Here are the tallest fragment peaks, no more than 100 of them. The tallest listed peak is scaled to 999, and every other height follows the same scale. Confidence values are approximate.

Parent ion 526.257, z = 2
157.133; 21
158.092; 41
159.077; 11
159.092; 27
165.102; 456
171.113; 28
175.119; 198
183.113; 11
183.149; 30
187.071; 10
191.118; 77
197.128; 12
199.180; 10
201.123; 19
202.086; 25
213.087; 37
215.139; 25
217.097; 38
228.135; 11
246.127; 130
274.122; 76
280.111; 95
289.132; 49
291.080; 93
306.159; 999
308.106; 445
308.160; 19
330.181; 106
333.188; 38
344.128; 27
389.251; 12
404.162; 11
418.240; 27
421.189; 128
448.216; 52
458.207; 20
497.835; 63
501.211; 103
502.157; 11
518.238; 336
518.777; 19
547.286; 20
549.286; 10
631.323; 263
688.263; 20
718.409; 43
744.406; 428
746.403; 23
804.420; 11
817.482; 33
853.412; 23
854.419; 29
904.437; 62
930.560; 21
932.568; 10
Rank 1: FC[Carbamidomethyl]IIPDMR [confident, 99%]
PTMs: carbamidomethylation on C2
Monoisotopic mass: 1050.4991 Da
Share of listed intensity explained: 69%
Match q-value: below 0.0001
Organism: Ruegeria pomeroyi
Stretches of unproven order: none
Fragment ions:
y1-NH3: 158.09
y1: 175.12
int. PD: 213.09
int. C[Carbamidomethyl]I-CO: 246.13
int. C[Carbamidomethyl]I: 274.12
a2: 280.11
y2-NH3: 289.13
y2: 306.16
b2: 308.11
int. PDM: 344.13
y3-NH3: 404.16
b3: 421.19
y4-NH3: 501.21
y4: 518.24
b5: 631.32
y6: 744.41
y7: 904.44

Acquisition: Species listed for the study: Alteromonas macleodii and Ruegeria pomeroyi DSS-3. Recorded for this sample: strain: DSS-3; material: cells; medium: acetate. Proteolysis: trypsin. The spectra were recorded on Orbitrap Fusion.